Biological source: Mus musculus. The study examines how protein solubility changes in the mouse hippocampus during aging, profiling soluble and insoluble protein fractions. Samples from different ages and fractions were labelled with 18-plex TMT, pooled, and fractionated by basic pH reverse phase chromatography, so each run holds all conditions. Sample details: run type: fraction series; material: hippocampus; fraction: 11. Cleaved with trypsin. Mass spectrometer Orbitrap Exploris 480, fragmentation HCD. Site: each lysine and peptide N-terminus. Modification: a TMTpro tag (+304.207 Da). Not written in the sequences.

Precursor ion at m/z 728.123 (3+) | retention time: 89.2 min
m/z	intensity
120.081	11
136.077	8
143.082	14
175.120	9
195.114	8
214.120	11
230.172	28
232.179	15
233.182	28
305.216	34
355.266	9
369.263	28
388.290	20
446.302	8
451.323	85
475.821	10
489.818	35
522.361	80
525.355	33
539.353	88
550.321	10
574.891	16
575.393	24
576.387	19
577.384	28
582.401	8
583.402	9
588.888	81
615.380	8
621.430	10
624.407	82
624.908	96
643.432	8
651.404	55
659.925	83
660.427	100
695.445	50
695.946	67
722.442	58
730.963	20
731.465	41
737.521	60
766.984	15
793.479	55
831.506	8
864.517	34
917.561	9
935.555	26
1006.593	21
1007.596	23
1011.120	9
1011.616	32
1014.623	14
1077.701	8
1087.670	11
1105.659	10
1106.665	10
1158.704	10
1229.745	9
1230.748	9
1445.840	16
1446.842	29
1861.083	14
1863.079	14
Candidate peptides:
1. KPGSVVAAAAAEAK (0.99)
Modifications: only the fixed ones
Chemical formula: C79[13C]21H171N19[15N]6O27
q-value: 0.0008
From protein: Methyl-CpG-binding protein 2 (Mecp2, Q9Z2D6)
Order not shown by the fragments: P2-G3
Peaks accounted for:
143.082: internal-AA
214.120: internal-AAA
305.216: whole tag
369.263: b(1)++
446.302: b(3)++
451.323: y(1)
489.818: b(4)++
522.361: y(2)
539.353: b(5)++
588.888: b(6)++
624.407: b(7)++
624.908: b(7)++ isotope
651.404: y(3)
659.925: b(8)++
660.427: b(8)++ isotope
695.445: b(9)++
695.946: b(9)++ isotope
722.442: y(4)
730.963: b(10)++
737.521: b(1)
793.479: y(5)
864.517: y(6)
935.555: y(7)
1006.593: y(8)
1007.596: y(8) isotope
1077.701: b(5)
1105.659: y(9)
1106.665: y(9) isotope
1445.840: y(13)